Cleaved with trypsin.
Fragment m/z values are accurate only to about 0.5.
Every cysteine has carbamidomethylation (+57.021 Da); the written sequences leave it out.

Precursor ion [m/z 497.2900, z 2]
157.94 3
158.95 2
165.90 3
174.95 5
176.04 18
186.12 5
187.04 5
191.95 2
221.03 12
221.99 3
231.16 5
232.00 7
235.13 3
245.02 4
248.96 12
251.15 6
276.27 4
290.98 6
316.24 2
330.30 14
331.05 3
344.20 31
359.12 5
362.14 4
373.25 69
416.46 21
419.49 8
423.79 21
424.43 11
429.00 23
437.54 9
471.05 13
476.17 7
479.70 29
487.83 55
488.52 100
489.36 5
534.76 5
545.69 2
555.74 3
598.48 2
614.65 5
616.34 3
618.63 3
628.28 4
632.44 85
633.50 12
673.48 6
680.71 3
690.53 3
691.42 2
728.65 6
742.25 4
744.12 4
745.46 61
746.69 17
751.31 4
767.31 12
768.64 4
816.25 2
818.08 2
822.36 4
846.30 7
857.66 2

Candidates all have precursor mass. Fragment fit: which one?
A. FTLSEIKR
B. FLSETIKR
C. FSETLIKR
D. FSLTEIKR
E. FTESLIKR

FTLSEIKR, candidate A.

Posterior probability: 99%
Peak annotations: 221.03 a2 | 231.16 b2-H2O | 248.96 b2 | 344.20 b3-H2O | 362.14 b3 | 373.25 y6²⁺ | 416.46 y3 | 423.79 y7²⁺ | 488.52 precursor-H2O²⁺ | 632.44 y5 | 633.50 y5 13C | 673.48 b6-H2O | 745.46 y6